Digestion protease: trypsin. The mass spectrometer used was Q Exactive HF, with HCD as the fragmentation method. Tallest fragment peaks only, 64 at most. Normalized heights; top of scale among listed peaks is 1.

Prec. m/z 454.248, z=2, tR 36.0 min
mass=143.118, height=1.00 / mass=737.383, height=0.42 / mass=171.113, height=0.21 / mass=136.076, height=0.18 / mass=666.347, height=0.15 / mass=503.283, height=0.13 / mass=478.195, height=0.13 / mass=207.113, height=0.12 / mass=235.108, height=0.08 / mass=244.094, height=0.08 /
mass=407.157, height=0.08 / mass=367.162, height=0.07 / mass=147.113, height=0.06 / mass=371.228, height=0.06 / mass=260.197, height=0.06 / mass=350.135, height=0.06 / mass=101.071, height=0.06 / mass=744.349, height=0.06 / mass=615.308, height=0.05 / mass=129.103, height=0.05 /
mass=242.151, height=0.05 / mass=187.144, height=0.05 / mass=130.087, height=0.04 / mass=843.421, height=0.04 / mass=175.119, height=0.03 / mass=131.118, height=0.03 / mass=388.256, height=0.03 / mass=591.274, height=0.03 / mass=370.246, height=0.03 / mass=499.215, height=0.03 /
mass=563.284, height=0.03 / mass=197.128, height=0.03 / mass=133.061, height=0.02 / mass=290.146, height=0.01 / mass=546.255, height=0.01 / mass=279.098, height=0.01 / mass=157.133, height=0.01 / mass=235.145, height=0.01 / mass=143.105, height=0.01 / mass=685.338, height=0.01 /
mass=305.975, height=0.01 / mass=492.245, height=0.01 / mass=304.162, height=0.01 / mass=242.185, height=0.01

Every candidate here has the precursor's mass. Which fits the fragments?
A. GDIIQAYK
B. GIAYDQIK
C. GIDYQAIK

(B)
Matched b and y ion counts: 1 for A, 8 for B and 4 for C.

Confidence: 0.99
Explained peaks: 143.118 -> a2, 737.383 -> y6, 171.113 -> b2, 136.076 -> imm(Y), 666.347 -> y5, 503.283 -> y4, 478.195 -> AYDQ internal, 207.113 -> AY-CO internal, 235.108 -> AY internal, 244.094 -> DQ internal, 407.157 -> YDQ internal, 147.113 -> y1, 371.228 -> y3-NH3, 260.197 -> y2, 350.135 -> AYD internal, 101.071 -> imm(Q), 129.103 -> y1-H2O, 242.151 -> b3, 130.087 -> y1-NH3, 388.256 -> y3, 370.246 -> y3-H2O, 279.098 -> YD internal, 242.185 -> y2-H2O